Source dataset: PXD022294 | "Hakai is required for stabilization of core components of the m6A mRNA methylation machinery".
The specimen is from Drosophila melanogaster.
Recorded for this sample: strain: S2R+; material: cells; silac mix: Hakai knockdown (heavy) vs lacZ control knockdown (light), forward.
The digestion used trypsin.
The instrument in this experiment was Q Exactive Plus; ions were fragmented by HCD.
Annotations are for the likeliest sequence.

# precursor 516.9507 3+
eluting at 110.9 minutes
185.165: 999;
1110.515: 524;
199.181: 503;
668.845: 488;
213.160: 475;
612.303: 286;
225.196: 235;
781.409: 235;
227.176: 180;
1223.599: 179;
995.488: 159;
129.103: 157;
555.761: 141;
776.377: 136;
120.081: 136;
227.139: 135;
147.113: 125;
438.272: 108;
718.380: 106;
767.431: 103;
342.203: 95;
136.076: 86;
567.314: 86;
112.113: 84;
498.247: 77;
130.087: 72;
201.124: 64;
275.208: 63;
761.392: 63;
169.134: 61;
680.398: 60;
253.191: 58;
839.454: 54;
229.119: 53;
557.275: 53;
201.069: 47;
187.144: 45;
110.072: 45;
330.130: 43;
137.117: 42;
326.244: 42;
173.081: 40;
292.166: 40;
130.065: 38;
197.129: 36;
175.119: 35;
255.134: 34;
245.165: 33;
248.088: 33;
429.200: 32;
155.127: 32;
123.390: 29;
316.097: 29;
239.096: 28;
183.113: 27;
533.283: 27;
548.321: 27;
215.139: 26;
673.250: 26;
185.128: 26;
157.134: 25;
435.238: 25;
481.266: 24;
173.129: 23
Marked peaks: 147.113 (y1) | 275.208 (y2) | 438.272 (y3) | 567.314 (y4) | 680.398 (y5) | 767.431 (y6) | 995.488 (y7) | 498.247 (y7^2) | 1110.515 (y8) | 555.761 (y8^2) | 1223.599 (y9) | 612.303 (y9^2) | 668.845 (y10^2) | 718.380 (y11^2) | 213.160 (b2) | 326.244 (b3) | 129.103 (y1-18) | 130.087 (y1-17) | 185.165 (a2) | 173.129 (SL-28 internal) | 183.113 (SL-18 internal) | 199.181 (LL-28 internal) | 201.124 (SL internal) | 227.176 (LL internal) | 229.119 (LD internal) | 292.166 (YK internal) | 316.097 (C(nem)S internal) | 342.203 (LLD internal) | 136.076 (imm. Y)
Proposed sequence: IVLLDC(nem)SLEYKK [0.99]
Chemical formula: C71H117N15O21S
Calculated mass: 1547.8269 Da
Bond coverage: 11 of 11
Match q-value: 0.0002
From protein: T-complex protein 1 subunit gamma (CCT3, P48605)
Taxon: Drosophila melanogaster
Measured neutral mass: 1547.830 Da